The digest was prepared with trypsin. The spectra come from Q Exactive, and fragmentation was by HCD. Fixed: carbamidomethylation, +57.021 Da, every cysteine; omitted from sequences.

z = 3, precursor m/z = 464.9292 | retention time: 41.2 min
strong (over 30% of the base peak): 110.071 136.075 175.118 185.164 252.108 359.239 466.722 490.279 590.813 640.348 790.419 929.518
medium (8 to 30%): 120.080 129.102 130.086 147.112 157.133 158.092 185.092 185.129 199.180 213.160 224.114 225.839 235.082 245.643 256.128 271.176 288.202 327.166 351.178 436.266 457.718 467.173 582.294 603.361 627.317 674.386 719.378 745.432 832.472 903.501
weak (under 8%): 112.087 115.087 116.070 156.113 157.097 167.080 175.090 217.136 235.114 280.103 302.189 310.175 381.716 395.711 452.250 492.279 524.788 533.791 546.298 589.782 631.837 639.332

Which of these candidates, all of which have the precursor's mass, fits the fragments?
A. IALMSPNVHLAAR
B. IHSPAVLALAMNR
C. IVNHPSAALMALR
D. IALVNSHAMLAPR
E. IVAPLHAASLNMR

C, IVNHPSAALMALR. b and y ions matched in the spectrum: 3 for A, 2 for B, 19 for C, 3 for D and 4 for E.

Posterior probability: 99%
Labelled peaks: 490.279 -> y4; 110.071 -> imm H; 359.239 -> y3; 185.164 -> a2; 790.419 -> b8; 929.518 -> y9; 175.118 -> y1; 590.813 -> y11++; 640.348 -> y12++; 252.108 -> int(NH); 903.501 -> b9; 603.361 -> y5; 582.294 -> y11-NH3++; 213.160 -> b2; 288.202 -> y2; 224.114 -> int(NH-CO); 719.378 -> b7; 245.643 -> y4++; 158.092 -> y1-NH3; 327.166 -> int(PSAA); 351.178 -> int(VNH); 832.472 -> y8; 157.133 -> int(AL-CO); 185.129 -> int(AL); 745.432 -> y7; 256.128 -> int(PSA); 271.176 -> y2-NH3; 185.092 -> int(PS); 310.175 -> b3-NH3; 302.189 -> y5++; 533.791 -> y10++; 112.087 -> imm R-NH3; 452.250 -> b9++; 395.711 -> b8++; 631.837 -> y12-NH3++; 157.097 -> int(PS-CO); 524.788 -> y10-H2O++; 167.080 -> int(PS-H2O)